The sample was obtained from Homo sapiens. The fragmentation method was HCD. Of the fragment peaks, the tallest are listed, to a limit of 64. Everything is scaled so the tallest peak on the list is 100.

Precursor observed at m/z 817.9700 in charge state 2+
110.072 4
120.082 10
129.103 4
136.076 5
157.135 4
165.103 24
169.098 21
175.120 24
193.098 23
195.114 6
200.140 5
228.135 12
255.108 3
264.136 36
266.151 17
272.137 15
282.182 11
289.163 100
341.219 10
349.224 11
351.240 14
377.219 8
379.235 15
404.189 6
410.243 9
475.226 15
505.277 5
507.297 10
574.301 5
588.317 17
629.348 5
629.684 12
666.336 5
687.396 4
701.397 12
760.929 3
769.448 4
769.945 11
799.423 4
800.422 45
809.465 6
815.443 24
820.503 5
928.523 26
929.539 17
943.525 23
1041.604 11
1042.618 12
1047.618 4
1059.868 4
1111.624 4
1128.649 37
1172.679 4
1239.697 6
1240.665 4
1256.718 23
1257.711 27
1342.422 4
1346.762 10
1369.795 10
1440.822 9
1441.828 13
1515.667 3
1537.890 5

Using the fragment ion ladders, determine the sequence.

Precursor m/z 817.9700 at 2+ works out to 1633.925 Da neutral mass.

y series, read from the C-terminus, beginning at water plus a proton (19.018):
y1 175.120: +156.102 = R
y2 289.163: +114.043 = N
y3 404.189: +115.026 = D
y4 475.226: +71.037 = A
y5 588.317: +113.091 = L/I
y6 701.397: +113.080 = L/I
y7 815.443: +114.046 = N
y8 928.523: +113.080 = L/I
y9 1041.604: +113.081 = L/I
y10 1128.649: +87.045 = S
y11 1256.718: +128.069 = Q
y12 1369.795: +113.077 = L/I
y13 1440.822: +71.027 = A
y14 1537.890: +97.068 = P
Remaining mass between the last y ion and MH+: 97.04 = P

b fragments, read from the N-terminus, starting with one proton (1.007):
b2 195.114: +194.107 = a mass that would fit P + P
b3 266.151: +71.037 = A
b4 379.235: +113.084 = L/I
b5 507.297: +128.062 = Q
b ion 820.503: +313.206 = a stretch that the mass alone does not identify
b ion 1047.618: +227.115 = a gap consistent with L/I + N, or Q + V
b ion 1346.762: +299.144 = a gap consistent with L/I + W
What is left from the last b ion to MH+ less water: 270.16 = a gap consistent with N + R

The assignment is PPAIQSLINLLADNR, and calculation gives its mass as 1633.915 Da. Note that the steps do not separate L from I.

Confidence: very strong, 99%
Assigned peaks:
175.12	y1
289.16	y2
404.19	y3
475.23	y4
588.32	y5
701.40	y6
815.44	y7
928.52	y8
1041.60	y9
1128.65	y10
1256.72	y11
1369.80	y12
1440.82	y13
1537.89	y14
769.45	y14 2+
195.11	b2
266.15	b3
379.24	b4
507.30	b5
820.50	b8
1047.62	b10
1346.76	b13
272.14	y2-NH3
1111.62	y10-NH3
1239.70	y11-NH3
760.93	y14-NH3 2+
351.24	a4
809.47	prec-NH3 2+
169.10	PA internal
200.14	IN-CO internal
228.14	IN internal
282.18	PAI internal
341.22	LIN internal
410.24	PAIQ internal
1257.71	y11 isotope
1441.83	y13 isotope